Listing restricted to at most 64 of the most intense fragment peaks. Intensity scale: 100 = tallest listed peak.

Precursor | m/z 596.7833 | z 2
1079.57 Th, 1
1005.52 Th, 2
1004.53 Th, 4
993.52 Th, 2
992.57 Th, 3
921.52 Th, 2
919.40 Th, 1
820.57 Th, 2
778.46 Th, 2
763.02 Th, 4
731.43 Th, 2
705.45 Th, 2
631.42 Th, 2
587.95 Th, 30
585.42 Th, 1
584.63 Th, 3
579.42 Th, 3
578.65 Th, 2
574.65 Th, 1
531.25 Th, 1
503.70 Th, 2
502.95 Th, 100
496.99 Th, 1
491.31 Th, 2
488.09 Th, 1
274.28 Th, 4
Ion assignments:
274.28: y2
778.46: y6
1004.53: y8
502.95: y8++
919.40: b8
587.95: p-H2O++
1005.52: y8 M+1
Candidates, best first:
1. STPEFNQDVR	strong
Chemical formula: C50H77N15O19; Theoretical neutral mass: 1191.5520 Da; Error: +0.0 ppm; Share of listed intensity explained: 80%; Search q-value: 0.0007; Observed mass: 1191.552 Da; Order taken from the database: S1-T2, P3-E4, F5-D8, V9-R10

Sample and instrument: Organisms in this study: Bathymodiolus thermophilus and Bathymodiolus azoricus. The sample was digested using trypsin. The fragment scans are low resolution (about ±0.5 m/z).